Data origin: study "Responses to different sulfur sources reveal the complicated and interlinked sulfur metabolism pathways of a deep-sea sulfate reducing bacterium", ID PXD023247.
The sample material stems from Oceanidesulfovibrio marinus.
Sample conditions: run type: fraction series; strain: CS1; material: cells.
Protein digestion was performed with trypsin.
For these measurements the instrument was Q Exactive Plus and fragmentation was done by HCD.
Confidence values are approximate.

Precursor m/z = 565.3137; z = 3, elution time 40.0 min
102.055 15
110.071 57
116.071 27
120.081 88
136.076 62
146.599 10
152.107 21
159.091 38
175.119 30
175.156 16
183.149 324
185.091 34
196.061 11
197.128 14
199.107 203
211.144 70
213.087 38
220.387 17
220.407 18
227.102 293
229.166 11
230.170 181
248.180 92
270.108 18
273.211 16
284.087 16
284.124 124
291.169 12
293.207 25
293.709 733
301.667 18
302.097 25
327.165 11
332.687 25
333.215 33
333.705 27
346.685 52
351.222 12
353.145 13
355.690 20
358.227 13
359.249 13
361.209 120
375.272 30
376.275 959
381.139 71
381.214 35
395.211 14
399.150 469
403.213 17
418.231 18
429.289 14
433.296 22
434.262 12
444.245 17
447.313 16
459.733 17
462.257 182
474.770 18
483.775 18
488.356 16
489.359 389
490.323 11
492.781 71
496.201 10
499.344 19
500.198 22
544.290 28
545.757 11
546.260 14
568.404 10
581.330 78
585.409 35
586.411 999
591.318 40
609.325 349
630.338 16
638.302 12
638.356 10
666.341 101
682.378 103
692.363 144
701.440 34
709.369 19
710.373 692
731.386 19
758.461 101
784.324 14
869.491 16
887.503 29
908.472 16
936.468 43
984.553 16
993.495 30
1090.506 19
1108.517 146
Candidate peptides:
1. (tmt)-MTFTPEGDPIK(tmt) | very high
Backbone bonds with an ion: 10 of 10 | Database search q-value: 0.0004 | Source protein: ABC transporter substrate-binding protein (DQK91_13695, A0A6P1ZF97) | Specificity: one end was not made by the enzyme | Order not shown by the fragments: none
Matched peaks: 586.411 y3, 376.275 y1, 293.709 y3 2+, 710.373 b4, 399.150 internal-PEGD, 489.359 y2, 609.325 b3, 183.149 internal-PI-CO, 227.102 internal-PE, 199.107 internal-TP, 462.257 b2, 230.170 whole tag, 1108.517 b8, 692.363 b4-H2O, 284.124 internal-PEG, 361.209 b1, 682.378 a4, 758.461 y5, 120.081 imm(F), 581.330 a3, 492.781 y7 2+, 211.144 internal-PI, 936.468 b6, 591.318 b3-H2O, 213.087 internal-DP, 701.440 y4, 185.091 internal-DP-CO, 333.215 a1, 993.495 b7, 887.503 y6, 302.097 internal-EGD, 1090.506 b8-H2O, 483.775 y7-H2O 2+, 270.108 internal-GDP, 444.245 b2-H2O, 908.472 a6, 869.491 y6-H2O, 984.553 y7, 284.087 internal-EGD-H2O, 102.055 imm(E), 359.249 y1-NH3, 351.222 y4 2+, 434.262 a2, 496.201 internal-PEGDP, 568.404 y3-H2O